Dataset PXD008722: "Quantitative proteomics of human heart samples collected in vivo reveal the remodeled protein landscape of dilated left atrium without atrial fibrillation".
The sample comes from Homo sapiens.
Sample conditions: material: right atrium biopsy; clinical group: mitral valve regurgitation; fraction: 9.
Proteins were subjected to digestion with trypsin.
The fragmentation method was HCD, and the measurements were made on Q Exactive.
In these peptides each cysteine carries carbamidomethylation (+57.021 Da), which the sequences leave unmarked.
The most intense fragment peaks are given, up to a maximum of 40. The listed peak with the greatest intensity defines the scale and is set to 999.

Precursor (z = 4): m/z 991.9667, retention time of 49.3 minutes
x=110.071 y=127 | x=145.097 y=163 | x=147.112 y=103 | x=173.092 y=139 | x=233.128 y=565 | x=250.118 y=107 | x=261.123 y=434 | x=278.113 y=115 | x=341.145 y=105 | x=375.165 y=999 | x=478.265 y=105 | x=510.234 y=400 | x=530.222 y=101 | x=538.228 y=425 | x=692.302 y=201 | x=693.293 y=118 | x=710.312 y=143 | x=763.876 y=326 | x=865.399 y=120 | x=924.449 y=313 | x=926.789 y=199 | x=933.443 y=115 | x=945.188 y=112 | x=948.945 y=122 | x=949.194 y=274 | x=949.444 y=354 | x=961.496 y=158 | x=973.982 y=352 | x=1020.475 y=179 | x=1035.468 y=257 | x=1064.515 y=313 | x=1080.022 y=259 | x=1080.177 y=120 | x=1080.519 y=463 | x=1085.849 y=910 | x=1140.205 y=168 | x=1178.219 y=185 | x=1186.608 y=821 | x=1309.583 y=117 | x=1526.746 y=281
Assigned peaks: {"147.11": "y1", "478.27": "y3", "961.50": "y8", "1186.61": "y10", "1526.75": "y13", "763.88": "y13^2", "924.45": "y16^2", "973.98": "y17^2", "1080.02": "y19^2", "1020.48": "y27^3", "1085.85": "y29^3", "1140.21": "y30^3", "1178.22": "y31^3", "948.95": "y33^4", "173.09": "b2", "710.31": "b6", "530.22": "b5-NH3", "692.30": "b6-H2O", "693.29": "b6-NH3", "145.10": "a2", "233.13": "internal PY-CO", "250.12": "internal YN-CO", "261.12": "internal PY", "278.11": "internal YN", "341.15": "internal PQD", "375.17": "internal PYN", "538.23": "internal PYNY", "110.07": "Imm-H", "949.19": "y33^4 iso1", "949.44": "y33^4 iso2", "1080.52": "y19^2 iso1"}
Peptide matches:
  ATPYNYPVPVRDDGNM(+15.99)PDVPSHPQDPQGPSLEW(+31.99)LK (prob. 35%)